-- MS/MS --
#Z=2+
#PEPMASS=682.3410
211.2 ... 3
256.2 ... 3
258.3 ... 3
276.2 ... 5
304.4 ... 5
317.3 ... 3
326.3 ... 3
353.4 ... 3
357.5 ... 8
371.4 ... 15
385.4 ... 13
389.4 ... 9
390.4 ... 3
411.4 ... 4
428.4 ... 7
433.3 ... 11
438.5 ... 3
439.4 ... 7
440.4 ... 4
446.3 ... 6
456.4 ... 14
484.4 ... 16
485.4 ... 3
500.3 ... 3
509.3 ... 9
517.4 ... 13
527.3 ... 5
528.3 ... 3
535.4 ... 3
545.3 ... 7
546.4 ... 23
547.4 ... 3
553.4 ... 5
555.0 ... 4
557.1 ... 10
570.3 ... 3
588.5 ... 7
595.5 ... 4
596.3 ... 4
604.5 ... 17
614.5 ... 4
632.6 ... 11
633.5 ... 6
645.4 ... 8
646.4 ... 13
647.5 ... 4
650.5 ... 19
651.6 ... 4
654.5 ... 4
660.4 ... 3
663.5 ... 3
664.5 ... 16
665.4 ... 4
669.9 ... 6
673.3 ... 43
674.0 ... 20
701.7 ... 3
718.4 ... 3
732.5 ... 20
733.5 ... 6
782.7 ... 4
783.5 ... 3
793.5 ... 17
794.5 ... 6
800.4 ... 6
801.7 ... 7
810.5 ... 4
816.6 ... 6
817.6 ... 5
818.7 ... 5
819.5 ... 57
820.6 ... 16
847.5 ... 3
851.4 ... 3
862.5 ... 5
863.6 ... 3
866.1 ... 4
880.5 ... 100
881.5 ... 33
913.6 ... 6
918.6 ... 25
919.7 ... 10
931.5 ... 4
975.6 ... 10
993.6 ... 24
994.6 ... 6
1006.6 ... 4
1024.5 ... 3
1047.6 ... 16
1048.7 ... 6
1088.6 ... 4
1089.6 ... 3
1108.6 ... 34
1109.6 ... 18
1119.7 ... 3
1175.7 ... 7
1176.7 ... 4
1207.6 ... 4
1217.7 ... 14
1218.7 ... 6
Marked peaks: b3+ = 256.2 | y2-H2O+ = 258.3 | y2+ = 276.2 | b4+ or y3-H2O+ = 371.4 | y3+ = 389.4 | y3+ iso1 = 390.4 | a5+ = 456.4 | b5+ = 484.4 | b5+ iso1 = 485.4 | y4-NH3+ = 500.3 | y4+ = 517.4 | b6-H2O+ = 553.4 | y10++ = 604.5 | y5+ = 646.4 | y5+ iso1 = 647.5 | prec-H2O++ = 673.3 | b7+ = 718.4 | y6+ = 793.5 | y6+ iso1 = 794.5 | b8+ = 847.5 | y7-H2O+ = 862.5 | y7-H2O+ iso1 = 863.6 | y7+ = 880.5 | y7+ iso1 = 881.5 | b9+ = 975.6 | y8+ = 993.6 | y8+ iso1 = 994.6 | b10+ = 1088.6 | b10+ iso1 = 1089.6 | y9+ = 1108.6 | y9+ iso1 = 1109.6 | y10+ = 1207.6 | b11+ = 1217.7 | b11+ iso1 = 1218.7
Rank 1: VGVDISM(ox)EQLEK
Conf.: 99%
Monoisotopic mass: 1362.6701 Da | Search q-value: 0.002 | Measured neutral mass: 1362.667 Da | Order not fixed by the main ion series: V1-G2

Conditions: Species listed for the study: Bathymodiolus thermophilus and Bathymodiolus azoricus. Cleavage enzyme: trypsin. Low-resolution MS/MS; allow 0.5 m/z on fragment masses.